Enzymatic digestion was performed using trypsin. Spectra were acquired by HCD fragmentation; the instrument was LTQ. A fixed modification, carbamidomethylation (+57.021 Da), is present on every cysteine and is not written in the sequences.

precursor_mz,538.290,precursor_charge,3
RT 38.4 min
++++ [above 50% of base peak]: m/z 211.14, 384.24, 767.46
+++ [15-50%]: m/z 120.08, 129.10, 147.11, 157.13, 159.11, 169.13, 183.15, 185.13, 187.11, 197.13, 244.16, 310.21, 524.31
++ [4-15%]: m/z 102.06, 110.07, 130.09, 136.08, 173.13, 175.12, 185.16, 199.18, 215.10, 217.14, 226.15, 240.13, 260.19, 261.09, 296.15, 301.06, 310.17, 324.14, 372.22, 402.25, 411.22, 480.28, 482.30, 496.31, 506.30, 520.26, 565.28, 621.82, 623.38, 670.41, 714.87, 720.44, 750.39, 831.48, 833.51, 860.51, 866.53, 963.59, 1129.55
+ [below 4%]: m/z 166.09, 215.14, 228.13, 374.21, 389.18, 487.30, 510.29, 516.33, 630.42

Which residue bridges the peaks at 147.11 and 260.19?
For a gap of 113.08, the match is leucine or isoleucine (L/I), with residue mass 113.08.

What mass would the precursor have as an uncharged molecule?
1611.848 Da, calculated as (m/z − 1.00728) × 3.

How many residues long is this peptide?
Length: 14 residues.

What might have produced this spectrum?
LASVLNDDKFYSIK (very strong, 99%)

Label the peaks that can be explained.
120.08 [imm F] | 129.10 [y1-H2O] | 130.09 [y1-NH3] | 136.08 [imm Y] | 147.11 [y1] | 157.13 [a2] | 185.13 [b2] | 244.16 [a3] | 260.19 [y2] | 510.29 [y4] | 565.28 [y9^2+] | 621.82 [y10^2+] | 714.87 [y12^2+] | 750.39 [y13^2+] | 1129.55 [y9]

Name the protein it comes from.
Uncharacterized protein (At5g28740, A0A178ULT4), residues 193 to 206; the same sequence is also encoded elsewhere (other genes: 3).